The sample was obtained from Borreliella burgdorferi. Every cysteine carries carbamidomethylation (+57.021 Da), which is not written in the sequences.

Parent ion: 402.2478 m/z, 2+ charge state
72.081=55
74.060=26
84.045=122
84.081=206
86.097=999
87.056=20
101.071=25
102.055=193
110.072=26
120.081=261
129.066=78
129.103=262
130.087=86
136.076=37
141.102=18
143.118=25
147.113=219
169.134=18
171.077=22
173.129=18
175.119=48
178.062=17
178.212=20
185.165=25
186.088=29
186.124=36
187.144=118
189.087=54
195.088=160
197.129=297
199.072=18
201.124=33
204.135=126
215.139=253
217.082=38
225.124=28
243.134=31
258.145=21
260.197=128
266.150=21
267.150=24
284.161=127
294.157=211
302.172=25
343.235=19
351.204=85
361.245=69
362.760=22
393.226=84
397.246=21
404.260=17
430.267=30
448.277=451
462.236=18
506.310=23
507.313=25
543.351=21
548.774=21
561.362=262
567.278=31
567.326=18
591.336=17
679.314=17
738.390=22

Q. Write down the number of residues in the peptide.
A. Number of residues: 7.

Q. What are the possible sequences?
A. [+42.0106]-SIISTIK (0.99)

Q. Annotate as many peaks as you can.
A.
mz,ion
86.097,Imm-L/I
448.277,y4
129.103,y1-H2O
561.362,y5
215.139,a2
147.113,y1
84.081,Imm-K-NH3
102.055,a1
260.197,y2
284.161,internal IST-H2O
130.087,y1-NH3
361.245,y3
189.087,internal ST
201.124,internal IS
243.134,b2
430.267,y4-H2O
225.124,b2-H2O
74.060,Imm-T
302.172,internal IST
171.077,internal ST-H2O
543.351,y5-H2O
343.235,y3-H2O
173.129,internal IS-CO